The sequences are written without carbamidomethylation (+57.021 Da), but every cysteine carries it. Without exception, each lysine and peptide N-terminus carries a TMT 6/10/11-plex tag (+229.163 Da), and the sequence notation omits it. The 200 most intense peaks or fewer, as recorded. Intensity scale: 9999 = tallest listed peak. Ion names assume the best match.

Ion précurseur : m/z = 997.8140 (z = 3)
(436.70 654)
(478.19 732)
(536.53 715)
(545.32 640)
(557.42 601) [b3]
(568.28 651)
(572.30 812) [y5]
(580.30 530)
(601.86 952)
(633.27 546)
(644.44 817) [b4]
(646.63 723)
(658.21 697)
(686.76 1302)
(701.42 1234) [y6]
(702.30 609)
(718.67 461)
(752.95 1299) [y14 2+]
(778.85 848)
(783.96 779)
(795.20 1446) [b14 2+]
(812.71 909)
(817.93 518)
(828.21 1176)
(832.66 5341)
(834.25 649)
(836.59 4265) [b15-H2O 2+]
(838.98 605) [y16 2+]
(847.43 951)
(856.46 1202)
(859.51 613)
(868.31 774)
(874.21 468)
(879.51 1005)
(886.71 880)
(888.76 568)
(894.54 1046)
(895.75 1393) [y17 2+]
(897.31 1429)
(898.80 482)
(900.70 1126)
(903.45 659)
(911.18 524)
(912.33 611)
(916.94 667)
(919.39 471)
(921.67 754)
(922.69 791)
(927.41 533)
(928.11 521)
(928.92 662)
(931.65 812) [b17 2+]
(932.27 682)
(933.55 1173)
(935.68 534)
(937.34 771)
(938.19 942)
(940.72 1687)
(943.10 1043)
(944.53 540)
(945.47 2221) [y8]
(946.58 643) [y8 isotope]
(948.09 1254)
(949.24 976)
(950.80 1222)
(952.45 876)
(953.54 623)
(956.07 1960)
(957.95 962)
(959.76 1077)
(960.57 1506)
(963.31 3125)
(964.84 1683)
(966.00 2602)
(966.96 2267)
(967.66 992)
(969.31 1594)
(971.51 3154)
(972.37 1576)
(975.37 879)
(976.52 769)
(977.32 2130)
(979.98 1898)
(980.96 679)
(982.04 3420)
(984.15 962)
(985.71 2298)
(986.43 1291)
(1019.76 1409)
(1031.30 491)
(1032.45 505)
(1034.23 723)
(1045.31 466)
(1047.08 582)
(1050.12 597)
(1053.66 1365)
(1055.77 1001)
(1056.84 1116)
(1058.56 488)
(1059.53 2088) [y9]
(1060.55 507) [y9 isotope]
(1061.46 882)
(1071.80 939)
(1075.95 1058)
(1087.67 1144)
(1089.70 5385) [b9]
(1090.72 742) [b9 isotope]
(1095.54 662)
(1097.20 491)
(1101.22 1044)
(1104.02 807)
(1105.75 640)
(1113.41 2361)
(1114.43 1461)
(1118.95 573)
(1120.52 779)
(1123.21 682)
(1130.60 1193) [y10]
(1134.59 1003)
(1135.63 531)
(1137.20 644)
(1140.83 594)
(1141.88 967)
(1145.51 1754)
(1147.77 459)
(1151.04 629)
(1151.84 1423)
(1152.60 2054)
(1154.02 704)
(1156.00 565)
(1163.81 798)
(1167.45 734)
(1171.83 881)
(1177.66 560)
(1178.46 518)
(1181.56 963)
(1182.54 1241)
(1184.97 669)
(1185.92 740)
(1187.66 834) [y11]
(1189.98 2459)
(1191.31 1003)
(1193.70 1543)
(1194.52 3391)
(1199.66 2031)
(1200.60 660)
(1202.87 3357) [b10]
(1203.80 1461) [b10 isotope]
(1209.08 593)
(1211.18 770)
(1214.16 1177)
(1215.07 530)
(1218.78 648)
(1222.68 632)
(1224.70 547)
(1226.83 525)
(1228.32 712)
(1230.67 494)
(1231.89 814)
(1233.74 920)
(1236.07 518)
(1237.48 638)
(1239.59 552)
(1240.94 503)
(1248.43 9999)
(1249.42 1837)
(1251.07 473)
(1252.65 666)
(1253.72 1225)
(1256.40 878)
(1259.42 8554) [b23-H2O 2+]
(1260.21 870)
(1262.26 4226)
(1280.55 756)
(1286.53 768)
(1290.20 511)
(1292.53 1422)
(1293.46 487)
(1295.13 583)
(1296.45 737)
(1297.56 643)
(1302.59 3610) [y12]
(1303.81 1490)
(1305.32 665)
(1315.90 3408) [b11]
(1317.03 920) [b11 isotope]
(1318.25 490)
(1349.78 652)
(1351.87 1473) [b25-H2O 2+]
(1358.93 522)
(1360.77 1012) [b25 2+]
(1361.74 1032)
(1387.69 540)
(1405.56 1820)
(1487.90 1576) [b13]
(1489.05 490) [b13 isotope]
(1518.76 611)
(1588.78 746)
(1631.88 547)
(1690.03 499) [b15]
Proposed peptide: LTLSGSDSVILGDTTN[Deamidated]GANDEEDGQPR
Assignment confidence: 0.85
Monoisotopic mass: 2990.4155 Da
Error: +1.5 ppm
Bonds covered: 15 of 26
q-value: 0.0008
Species: Mus musculus
Order not shown by the fragments: L1-L3, G5-V9, G12-D13, D20-E21, D23-Q25, P26-R27

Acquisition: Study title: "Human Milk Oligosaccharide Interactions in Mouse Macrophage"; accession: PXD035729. The biological source of the sample is Mus musculus. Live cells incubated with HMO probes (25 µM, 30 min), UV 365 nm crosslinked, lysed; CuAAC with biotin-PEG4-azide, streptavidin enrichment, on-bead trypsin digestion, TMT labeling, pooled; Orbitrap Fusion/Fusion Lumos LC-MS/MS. The sample: strain: RAW 264.7; material: macrophage cells; extract: streptavidin enrichment of probe-crosslinked proteins. Digestion of the proteins employed trypsin. MS/MS fragmentation: CID. Fragment masses are of low resolution, good to about 0.5 m/z.